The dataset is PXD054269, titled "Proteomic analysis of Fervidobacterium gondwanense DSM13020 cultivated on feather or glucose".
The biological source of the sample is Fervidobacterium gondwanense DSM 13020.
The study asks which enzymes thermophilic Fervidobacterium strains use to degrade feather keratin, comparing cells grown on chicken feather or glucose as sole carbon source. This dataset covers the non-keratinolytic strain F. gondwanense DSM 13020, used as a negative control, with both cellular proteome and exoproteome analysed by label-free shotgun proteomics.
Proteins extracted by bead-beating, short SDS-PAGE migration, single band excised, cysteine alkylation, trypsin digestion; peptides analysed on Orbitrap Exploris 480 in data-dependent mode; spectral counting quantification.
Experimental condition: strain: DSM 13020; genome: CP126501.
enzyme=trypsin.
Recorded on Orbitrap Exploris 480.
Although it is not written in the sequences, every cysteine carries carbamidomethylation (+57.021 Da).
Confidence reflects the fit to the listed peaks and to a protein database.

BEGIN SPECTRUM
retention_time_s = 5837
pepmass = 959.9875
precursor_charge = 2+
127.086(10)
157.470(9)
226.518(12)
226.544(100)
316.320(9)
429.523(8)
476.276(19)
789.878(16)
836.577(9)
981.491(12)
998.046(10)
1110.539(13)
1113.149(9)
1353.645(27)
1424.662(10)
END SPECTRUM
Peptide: LGIGPGAGWENYIDSITR
Estimated confidence: 90%
Modified residues: none
Molecular formula: C86H131N23O27
Precursor mass error: +1.0 ppm
Cleavages seen: 6 of 17
Source protein: Peptide/nickel transport system substrate-binding protein (SAMN02745226_01429, A0A1M7T0D4)
Location: 118-135
Protein's organism: Fervidobacterium gondwanense
Fragment annotation: 476.28 y4; 789.88 y14^2; 981.49 y8; 1110.54 y9; 1353.65 y11; 1424.66 y12